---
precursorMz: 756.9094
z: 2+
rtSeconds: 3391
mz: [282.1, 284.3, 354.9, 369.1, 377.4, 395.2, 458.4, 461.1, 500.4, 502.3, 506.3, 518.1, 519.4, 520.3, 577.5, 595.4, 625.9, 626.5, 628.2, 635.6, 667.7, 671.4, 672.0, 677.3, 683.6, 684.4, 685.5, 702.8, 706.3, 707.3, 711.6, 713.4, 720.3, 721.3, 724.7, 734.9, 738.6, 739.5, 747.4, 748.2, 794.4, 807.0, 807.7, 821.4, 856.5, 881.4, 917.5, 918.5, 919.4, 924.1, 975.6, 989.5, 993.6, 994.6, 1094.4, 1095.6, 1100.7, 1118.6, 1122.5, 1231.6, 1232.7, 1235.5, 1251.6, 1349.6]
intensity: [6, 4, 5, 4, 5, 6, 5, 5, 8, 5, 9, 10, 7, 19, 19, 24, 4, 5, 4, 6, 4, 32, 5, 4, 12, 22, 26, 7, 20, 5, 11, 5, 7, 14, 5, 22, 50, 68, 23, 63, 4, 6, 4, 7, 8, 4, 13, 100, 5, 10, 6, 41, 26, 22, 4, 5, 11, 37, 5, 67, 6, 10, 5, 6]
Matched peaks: y4 = 520.3, y6 = 706.3, y7 = 821.4, y8 = 918.5, y9 = 989.5, y10 = 1118.6, y11 = 1231.6, y12++ = 683.6, b2 = 282.1, b3 = 395.2, b5 = 595.4, b9 = 993.6, b10 = 1122.5, y4-H2O = 502.3, b4-H2O = 506.3, b5-H2O = 577.5, b9-H2O = 975.6, p-H2O++ = 748.2, y6 isotope = 707.3, y8 isotope = 919.4, y11 isotope = 1232.7
Candidates, best first:
- FK[Label:13C(6)]LEAPDADELPR[Label:13C(6)]	99%
Modifications: a heavy SILAC label on K2 and a heavy SILAC label on R13 | Calculated mass: 1511.8023 Da | Error: +1.3 ppm | Intensity explained: 50% | Backbone bonds with an ion: 9 of 12 | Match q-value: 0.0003 | Measured neutral mass: 1511.804 Da | Residues the ladder does not order: A8-D9, L11-R13

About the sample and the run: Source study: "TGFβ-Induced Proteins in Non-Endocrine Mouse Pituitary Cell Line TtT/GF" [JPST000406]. Sample species: Mus musculus. Recorded for this sample: strain: TtT/GF; material: cultured cells; silac mix: vehicle (light) and SB431542 TGFβ receptor I inhibitor (heavy); fraction: fraction 3. Cleaved with trypsin. Recorded on LTQ Orbitrap. MS2 resolution: low (0.5 m/z tolerance).